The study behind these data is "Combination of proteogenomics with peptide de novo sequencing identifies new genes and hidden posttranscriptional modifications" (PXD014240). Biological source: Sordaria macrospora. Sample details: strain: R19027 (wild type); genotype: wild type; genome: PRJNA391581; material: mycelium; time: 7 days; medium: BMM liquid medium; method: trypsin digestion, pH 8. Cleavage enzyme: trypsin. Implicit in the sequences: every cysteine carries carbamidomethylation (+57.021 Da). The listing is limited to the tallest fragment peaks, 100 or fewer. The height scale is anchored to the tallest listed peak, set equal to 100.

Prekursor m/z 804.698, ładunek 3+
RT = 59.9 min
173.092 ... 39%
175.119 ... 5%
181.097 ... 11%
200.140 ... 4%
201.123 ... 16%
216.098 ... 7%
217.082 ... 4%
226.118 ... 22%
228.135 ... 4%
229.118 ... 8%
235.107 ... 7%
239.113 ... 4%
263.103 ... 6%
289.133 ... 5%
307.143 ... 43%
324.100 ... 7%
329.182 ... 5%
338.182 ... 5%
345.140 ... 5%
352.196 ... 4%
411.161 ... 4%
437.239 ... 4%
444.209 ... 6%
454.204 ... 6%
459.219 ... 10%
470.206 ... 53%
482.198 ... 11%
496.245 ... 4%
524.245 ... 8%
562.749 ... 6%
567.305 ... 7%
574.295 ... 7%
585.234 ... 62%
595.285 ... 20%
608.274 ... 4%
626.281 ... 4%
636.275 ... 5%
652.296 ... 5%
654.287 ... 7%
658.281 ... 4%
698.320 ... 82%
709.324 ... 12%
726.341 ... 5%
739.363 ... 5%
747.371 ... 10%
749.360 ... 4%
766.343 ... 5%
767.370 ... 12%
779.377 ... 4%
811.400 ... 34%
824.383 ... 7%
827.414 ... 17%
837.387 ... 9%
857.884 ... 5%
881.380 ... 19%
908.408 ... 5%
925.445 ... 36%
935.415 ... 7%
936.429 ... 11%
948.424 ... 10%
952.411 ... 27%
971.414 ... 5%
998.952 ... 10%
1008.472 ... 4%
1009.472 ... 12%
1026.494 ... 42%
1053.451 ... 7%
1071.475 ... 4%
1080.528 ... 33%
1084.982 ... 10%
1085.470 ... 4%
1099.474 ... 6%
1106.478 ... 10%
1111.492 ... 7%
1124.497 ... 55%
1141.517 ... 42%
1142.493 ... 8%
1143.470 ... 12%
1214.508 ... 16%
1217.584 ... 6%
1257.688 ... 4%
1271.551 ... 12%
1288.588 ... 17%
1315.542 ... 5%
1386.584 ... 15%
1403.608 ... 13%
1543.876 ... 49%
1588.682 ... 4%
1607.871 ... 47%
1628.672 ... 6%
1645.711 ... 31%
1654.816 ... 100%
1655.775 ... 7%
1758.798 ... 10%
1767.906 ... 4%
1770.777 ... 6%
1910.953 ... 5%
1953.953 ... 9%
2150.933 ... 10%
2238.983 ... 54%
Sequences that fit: {"ATAGDTHLGGQDFDTNLLDYCK": "99%"}
Modified residues: only the fixed ones
Formula: C102H154N28O38S
Calculated monoisotopic mass: 2411.0700 Da
Protein: non-chaperonin molecular chaperone ATPase (SMACR_04972, A0A8S8ZGD3)
Protein positions: 293-314
Species: Sordaria macrospora
Neutral mass: 2411.072 Da
Stretches of unproven order: A1-T2, G4-D5, C21-K22
Ions assigned:
- b2, 173.092
- int. NL-28, 200.140
- int. LD-28, 201.123
- int. TN, 216.098
- int. DT, 217.082
- b3-18, 226.118
- int. NL, 228.135
- int. LD, 229.118
- int. DF-28, 235.107
- int. TH, 239.113
- int. DF, 263.103
- y2-18, 289.133
- y2, 307.143
- int. YC, 324.100
- int. TNL, 329.182
- int. TAGD, 345.140
- int. THL, 352.196
- int. GDTH, 411.161
- int. DTNL, 444.209
- y3, 470.206
- b12^2, 562.749
- y4, 585.234
- b13^2, 636.275
- b7, 654.287
- y5, 698.320
- b8-18, 749.360
- y12^2, 766.343
- b8, 767.370
- y6, 811.400
- b9, 824.383
- b17^2, 857.884
- y7-17, 908.408
- y7, 925.445
- y16^2, 948.424
- y17^2, 998.952
- y8-18, 1008.472
- b11, 1009.472
- y8, 1026.494
- y19^2, 1084.982
- b12-18, 1106.478
- y20-18^2, 1111.492
- b12, 1124.497
- y9, 1141.517
- b13, 1271.551
- y10, 1288.588
- b14, 1386.584
- y11, 1403.608
- y13, 1588.682
- y14-17, 1628.672
- y14, 1645.711
- y15, 1758.798
- y19-18, 2150.933